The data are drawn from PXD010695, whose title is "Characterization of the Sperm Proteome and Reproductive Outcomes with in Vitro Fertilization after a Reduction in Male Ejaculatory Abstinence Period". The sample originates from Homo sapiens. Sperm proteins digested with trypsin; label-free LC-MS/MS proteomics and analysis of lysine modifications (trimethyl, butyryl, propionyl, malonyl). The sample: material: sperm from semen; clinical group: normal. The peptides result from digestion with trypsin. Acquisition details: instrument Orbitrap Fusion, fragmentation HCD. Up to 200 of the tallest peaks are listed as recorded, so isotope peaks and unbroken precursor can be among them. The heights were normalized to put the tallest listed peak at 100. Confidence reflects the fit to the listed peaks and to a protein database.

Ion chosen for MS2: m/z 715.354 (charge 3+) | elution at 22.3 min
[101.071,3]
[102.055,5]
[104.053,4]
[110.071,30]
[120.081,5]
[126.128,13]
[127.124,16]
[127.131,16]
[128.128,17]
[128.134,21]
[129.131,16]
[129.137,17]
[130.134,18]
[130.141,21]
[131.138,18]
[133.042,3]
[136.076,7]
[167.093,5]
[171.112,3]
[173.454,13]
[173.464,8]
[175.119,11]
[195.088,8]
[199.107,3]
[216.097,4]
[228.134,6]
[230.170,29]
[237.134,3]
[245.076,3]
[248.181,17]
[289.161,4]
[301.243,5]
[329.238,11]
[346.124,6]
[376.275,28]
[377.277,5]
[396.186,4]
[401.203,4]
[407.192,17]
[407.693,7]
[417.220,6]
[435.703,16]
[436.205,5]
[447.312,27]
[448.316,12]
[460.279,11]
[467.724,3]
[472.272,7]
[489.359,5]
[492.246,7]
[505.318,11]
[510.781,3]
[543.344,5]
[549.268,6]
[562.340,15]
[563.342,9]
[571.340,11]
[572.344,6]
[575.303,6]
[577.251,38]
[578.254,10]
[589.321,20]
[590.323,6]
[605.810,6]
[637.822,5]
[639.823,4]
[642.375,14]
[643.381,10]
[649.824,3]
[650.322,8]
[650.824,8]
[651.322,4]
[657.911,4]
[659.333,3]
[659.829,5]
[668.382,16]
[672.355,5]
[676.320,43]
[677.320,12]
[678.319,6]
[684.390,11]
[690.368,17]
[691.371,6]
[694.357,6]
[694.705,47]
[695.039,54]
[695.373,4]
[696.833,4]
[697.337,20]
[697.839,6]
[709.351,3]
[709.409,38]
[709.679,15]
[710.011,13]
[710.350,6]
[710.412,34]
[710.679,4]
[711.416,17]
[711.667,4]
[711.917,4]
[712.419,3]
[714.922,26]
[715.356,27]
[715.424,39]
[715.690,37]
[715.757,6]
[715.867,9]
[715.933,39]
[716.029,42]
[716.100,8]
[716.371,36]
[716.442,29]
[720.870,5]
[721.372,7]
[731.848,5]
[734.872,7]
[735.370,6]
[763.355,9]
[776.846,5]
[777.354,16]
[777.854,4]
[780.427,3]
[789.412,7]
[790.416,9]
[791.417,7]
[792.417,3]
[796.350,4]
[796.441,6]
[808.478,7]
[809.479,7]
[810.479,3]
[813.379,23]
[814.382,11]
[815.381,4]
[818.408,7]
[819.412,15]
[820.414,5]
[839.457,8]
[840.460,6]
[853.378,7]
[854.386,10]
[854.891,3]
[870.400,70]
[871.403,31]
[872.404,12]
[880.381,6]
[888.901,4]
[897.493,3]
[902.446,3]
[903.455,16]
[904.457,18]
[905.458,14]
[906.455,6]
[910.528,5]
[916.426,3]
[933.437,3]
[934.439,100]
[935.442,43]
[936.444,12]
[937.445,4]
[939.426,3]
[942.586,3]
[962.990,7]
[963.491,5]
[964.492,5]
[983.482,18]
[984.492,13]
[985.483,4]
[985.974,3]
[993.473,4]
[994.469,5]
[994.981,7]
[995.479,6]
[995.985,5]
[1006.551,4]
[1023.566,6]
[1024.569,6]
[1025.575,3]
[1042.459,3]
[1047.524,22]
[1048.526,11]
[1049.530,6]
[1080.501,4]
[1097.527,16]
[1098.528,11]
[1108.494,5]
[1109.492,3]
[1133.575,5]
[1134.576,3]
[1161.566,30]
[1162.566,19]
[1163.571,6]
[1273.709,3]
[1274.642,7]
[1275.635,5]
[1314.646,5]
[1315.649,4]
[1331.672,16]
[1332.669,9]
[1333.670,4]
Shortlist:
#1 [TMT6plex]-VMETEDLNLGHVC[Carbamidomethyl]QNR (99%)
Formula: C85[13C]4H147N26[15N]O30S2
Monoisotopic mass: 2143.0353 Da
Share of listed intensity explained: 53%
Bonds covered: 15 of 15
Protein match: Spermatogenesis-associated protein 31H1 (SPATA31H1, Q68DN1)
Residues whose order the peaks leave open: none
Assigned peaks: 101.071 (Q immonium); 102.055 (E immonium); 104.053 (M immonium); 110.071 (H immonium); 126.128 (reporter ion); 127.124 (reporter ion); 127.131 (reporter ion); 128.128 (reporter ion); 128.134 (reporter ion); 129.131 (reporter ion); 129.137 (reporter ion); 130.134 (reporter ion); 130.141 (reporter ion); 131.138 (reporter ion); 133.042 (C(cam) immonium); 167.093 (int GH-CO); 171.112 (int LG); 175.119 (y1+); 195.088 (int GH); 228.134 (int LN); 230.170 (tag ion); 237.134 (int HV); 245.076 (int ED); 289.161 (y2+); 301.243 (a1+); 329.238 (b1+); 346.124 (int TED); 407.192 (y6++); 407.693 (y6++ 13C); 417.220 (y3+); 435.703 (y7++); 436.205 (y7++ 13C); 460.279 (b2+); 492.246 (y8++); 549.268 (y9++); 577.251 (y4+); 578.254 (y4+ 13C); 589.321 (b3+); 590.323 (b3+ 13C); 605.810 (y10++); 672.355 (b4-H2O+); 676.320 (y5+); 677.320 (y5+ 13C); 678.319 (y5+ 13C2); 690.368 (b4+); 691.371 (b4+ 13C); 709.351 (prec-H2O+++); 709.679 (prec-NH3+++); 710.011 (prec-NH3+++ 13C); 710.350 (prec-NH3+++ 13C2); 710.679 (prec-NH3+++ 13C3); 715.356 (prec+++); 715.690 (prec+++ 13C); 734.872 (b11++); 735.370 (b11++ 13C); 791.417 (a5+); 792.417 (a5+ 13C); 796.350 (y6-NH3+); 813.379 (y6+); 814.382 (y6+ 13C); 815.381 (y6+ 13C2); 819.412 (b5+); 820.414 (b5+ 13C); 853.378 (y7-NH3+); 870.400 (y7+); 871.403 (y7+ 13C); 872.404 (y7+ 13C2); 916.426 (b6-H2O+); 934.439 (b6+); 935.442 (b6+ 13C); 936.444 (b6+ 13C2); 937.445 (b6+ 13C3); 983.482 (y8+); 984.492 (y8+ 13C); 1047.524 (b7+); 1048.526 (b7+ 13C); 1049.530 (b7+ 13C2); 1080.501 (y9-NH3+); 1097.527 (y9+); 1098.528 (y9+ 13C); 1133.575 (a8+); 1134.576 (a8+ 13C); 1161.566 (b8+); 1162.566 (b8+ 13C); 1163.571 (b8+ 13C2); 1274.642 (b9+); 1275.635 (b9+ 13C); 1314.646 (b10-NH3+); 1315.649 (b10-NH3+ 13C); 1331.672 (b10+); 1332.669 (b10+ 13C); 1333.670 (b10+ 13C2)